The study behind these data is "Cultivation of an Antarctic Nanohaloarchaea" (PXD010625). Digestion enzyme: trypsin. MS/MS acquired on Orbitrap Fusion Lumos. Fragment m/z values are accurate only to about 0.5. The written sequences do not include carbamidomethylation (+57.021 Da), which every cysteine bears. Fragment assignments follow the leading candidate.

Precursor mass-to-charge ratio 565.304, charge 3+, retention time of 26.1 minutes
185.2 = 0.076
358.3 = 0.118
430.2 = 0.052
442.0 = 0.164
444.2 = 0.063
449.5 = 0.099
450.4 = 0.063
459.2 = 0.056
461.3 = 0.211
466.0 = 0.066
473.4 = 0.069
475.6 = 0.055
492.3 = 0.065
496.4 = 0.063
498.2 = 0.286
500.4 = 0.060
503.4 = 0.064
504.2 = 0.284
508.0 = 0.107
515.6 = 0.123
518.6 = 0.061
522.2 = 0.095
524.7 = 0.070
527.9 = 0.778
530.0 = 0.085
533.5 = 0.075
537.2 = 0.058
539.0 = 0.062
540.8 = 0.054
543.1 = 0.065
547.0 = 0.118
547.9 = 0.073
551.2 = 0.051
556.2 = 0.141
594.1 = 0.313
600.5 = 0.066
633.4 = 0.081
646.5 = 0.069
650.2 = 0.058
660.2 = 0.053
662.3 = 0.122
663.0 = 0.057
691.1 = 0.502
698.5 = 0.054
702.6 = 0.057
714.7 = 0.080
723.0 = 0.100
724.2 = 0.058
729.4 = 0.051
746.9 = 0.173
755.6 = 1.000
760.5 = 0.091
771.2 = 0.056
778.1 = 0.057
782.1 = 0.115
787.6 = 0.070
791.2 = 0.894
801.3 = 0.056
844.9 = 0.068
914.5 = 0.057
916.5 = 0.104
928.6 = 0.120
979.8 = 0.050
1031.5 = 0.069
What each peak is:
- y3 +RLR, 444.2
- y6²⁺ +VGD, 358.3
- y8²⁺ +TE, 473.4
- y9²⁺ +I, 530.0
- y10²⁺ +Q, 594.1
- y11²⁺ +H, 662.3
- y11³⁺, 442.0
- y12²⁺ +G, 691.1
- y12³⁺, 461.3
- y13²⁺ +E, 755.6
- y13³⁺, 504.2
- y14²⁺ +A, 791.2
- y14³⁺, 527.9
- b2 +IA, 185.2
- b14²⁺, 760.5
- y8-NH3, 928.6
- y14-H2O²⁺, 782.1
Possible sequences:
1. IAEGHQITEVGDRLR, 99%
Modifications: none; Theoretical neutral mass: 1692.8907 Da; Bonds covered: 10 of 14; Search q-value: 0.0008